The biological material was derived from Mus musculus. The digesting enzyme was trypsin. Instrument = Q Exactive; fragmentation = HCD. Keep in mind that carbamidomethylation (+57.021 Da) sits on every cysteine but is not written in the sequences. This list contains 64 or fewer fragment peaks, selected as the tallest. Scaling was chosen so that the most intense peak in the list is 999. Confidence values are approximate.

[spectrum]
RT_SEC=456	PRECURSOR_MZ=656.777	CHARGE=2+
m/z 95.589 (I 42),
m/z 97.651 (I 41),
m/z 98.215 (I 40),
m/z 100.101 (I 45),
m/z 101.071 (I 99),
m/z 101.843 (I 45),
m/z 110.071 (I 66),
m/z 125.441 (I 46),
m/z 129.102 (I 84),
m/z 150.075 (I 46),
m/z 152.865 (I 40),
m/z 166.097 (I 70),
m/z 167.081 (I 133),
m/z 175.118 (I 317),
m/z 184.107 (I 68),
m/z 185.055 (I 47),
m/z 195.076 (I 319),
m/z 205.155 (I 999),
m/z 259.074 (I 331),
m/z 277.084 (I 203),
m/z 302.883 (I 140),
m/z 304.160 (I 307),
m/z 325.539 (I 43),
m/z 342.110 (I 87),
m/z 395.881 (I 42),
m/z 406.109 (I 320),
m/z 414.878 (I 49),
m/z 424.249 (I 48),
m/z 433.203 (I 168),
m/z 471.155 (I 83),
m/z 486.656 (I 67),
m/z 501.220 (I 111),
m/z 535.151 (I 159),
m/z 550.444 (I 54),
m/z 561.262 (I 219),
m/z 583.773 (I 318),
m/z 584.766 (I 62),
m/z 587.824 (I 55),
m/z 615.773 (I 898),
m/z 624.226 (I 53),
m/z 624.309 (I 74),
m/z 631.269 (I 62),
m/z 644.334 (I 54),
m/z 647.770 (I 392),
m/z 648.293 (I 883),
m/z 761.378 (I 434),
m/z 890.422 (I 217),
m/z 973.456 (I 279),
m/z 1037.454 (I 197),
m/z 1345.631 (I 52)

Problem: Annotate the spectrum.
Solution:
y1 +R 175.118
y2 +E 304.160
y3 +E 433.203
y4 +Q 561.262
y5 +S 648.293
y6 +L 761.378
y7 +E 890.422
y8 +M[Oxidation] 1037.454
y5-NH3 631.269
y8-CH4SO 973.456
b2-NH3 259.074
b3-NH3 406.109
b4-NH3 535.151
a1 101.071
precursor-H2O 2+ 647.770
internal M[Oxidation]E 277.084

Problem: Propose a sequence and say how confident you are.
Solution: QM[Oxidation]M[Oxidation]ELSQEER (secure, 99%)

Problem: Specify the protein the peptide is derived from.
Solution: F-box only protein 40 (Fbxo40, P62932), residues 192 to 201.

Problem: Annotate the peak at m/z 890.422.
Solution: It is y7 at m/z 890.422: the last 7 residues (ELSQEER), charge 1+.

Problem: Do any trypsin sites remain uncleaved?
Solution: Zero.